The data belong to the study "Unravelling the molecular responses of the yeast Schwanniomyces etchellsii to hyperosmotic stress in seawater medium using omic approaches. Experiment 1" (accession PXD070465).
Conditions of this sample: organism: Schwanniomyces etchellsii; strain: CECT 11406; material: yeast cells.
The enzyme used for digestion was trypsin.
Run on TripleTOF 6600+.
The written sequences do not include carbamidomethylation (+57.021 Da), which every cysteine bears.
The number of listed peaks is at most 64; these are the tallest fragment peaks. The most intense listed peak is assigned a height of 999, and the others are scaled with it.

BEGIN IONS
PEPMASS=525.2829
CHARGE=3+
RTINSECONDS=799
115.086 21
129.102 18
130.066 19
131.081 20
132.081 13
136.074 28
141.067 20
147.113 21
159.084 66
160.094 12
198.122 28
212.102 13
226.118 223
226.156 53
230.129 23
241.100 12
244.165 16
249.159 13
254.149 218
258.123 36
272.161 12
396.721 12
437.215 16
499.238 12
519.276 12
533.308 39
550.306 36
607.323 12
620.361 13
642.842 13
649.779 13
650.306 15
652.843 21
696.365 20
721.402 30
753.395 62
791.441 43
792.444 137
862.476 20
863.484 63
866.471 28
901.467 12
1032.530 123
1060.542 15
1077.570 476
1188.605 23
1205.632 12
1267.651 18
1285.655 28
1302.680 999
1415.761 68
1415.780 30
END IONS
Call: GTIPQPNIGYGSNKK [high]
Chemical formula: C69H112N20O22; Calculated mass: 1572.8260 Da; Explained intensity: 75%; Backbone bonds with an ion: 9 of 14; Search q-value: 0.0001; Residues whose order the peaks leave open: G1-T2, P6-N7, G11-K14
Annotation: 129.102 = y1-H2O | 131.081 = a2 | 136.074 = Imm-Y | 141.067 = b2-H2O | 147.113 = y1 | 198.122 = internal-PQ-CO | 212.102 = internal-PN | 226.118 = internal-PQ | 230.129 = y4-NH3++ | 244.165 = a3 | 254.149 = b3-H2O | 272.161 = b3 | 437.215 = internal-PQPN | 519.276 = parent-H2O+++ | 533.308 = y5 | 607.323 = internal-PQPNIG | 642.842 = y12-H2O++ | 696.365 = y6 | 753.395 = y7 | 866.471 = y8 | 1060.542 = y10-NH3 | 1077.570 = y10 | 1188.605 = y11-NH3 | 1205.632 = y11 | 1285.655 = y12-NH3 | 1302.680 = y12 | 1415.761 = y13